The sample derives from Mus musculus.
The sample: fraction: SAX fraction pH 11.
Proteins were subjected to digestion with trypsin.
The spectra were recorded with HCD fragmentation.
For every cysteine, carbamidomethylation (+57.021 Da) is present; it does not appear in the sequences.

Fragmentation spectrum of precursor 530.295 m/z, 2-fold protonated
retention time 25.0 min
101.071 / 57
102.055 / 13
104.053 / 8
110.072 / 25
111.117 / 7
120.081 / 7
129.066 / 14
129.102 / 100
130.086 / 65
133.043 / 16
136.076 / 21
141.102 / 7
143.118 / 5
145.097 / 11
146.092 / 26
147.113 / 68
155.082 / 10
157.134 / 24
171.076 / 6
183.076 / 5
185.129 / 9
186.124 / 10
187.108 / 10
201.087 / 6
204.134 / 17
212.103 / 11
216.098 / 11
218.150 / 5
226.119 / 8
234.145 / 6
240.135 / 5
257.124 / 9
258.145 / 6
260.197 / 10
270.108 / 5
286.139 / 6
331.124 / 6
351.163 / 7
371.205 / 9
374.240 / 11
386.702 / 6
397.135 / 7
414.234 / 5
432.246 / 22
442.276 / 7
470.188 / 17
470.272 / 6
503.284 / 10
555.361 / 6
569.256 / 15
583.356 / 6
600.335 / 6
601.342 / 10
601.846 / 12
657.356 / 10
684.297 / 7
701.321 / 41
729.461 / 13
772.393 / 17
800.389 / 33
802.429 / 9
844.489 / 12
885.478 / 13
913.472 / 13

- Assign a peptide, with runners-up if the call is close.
  TNDVRDVIK, probability 0.99

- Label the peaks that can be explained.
  129.102	y1-18
130.086	y1-17
147.113	y1
216.098	b2
260.197	y2
331.124	b3
351.163	b6(2+)
371.205	int(DVR)
414.234	y7-17(2+)
470.272	int(VRDV)
684.297	b6-17
701.321	b6
729.461	y6
772.393	a7
800.389	b7
844.489	y7
885.478	a8
913.472	b8

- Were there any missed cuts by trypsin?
  1, located after R5.

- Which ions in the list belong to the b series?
  b2, b3, b6, b7 and b8.

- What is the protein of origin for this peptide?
  ATPase WRNIP1 (Wrnip1, Q91XU0), residues 297 to 305.